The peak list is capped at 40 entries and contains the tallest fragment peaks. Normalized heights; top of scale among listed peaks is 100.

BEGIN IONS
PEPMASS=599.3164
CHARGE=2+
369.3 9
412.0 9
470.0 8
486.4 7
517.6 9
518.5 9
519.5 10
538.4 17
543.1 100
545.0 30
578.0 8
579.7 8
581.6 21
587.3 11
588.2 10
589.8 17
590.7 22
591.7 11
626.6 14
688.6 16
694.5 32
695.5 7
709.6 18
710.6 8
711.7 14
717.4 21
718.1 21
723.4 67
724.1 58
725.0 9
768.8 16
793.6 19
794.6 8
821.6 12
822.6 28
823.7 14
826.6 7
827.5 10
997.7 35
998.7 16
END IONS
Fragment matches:
581.6 → y4
694.5 → y5
793.6 → y6
997.7 → y8
486.4 → b5-H2O
590.7 → p-H2O++
695.5 → y5 M+1
794.6 → y6 M+1
998.7 → y8 M+1
Candidate: TVGFVINYER, 90%
Precursor mass error: -0.6 ppm
Cleavages seen: 4 of 9
Precursor neutral mass: 1196.618 Da

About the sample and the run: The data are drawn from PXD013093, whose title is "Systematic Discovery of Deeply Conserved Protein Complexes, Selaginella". Sampled organism(s): Selaginella moellendorffii. Protease used: trypsin. These spectra were measured on Orbitrap Fusion Lumos. Expect fragment mass errors of up to 0.5 m/z.